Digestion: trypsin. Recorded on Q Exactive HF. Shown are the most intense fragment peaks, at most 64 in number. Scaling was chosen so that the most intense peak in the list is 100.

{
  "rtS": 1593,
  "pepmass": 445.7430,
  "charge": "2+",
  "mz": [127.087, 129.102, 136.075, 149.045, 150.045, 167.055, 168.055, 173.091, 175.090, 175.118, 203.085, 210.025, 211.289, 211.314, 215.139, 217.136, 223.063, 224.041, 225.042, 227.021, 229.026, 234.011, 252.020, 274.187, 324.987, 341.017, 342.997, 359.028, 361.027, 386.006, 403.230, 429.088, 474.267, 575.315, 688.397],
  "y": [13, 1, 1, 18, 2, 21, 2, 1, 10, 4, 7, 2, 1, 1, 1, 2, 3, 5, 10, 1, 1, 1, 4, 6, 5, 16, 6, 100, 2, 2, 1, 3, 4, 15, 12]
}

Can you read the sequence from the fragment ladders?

The precursor appears at m/z 445.7430 with charge 2+; its neutral mass is 889.471 Da.

y ions in order from the C-terminus, measured from water plus a proton (19.018):
y1 175.118: +156.100 = R
y2 274.187: +99.069 = V
y3 403.230: +129.043 = E
y4 474.267: +71.037 = A
y5 575.315: +101.048 = T
y6 688.397: +113.082 = L/I
Interval from the last y ion to the full peptide (MH+): 202.08 = possibly A + M, or C + V, or T + T (order not shown)

Reading, N- to C-terminus: <gap 202.08>LTAEVR (unresolved stretches are given as masses). Any L could be I.

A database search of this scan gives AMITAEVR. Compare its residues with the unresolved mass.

AM accounts for the 202.08 gap (calc. 202.078).
Peptide mass: 889.469 Da (calculated).

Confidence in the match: very strong
What each peak is:
y1 175.12
y2 274.19
y3 403.23
y4 474.27
y5 575.32
y6 688.40
b2 203.09
a2 175.09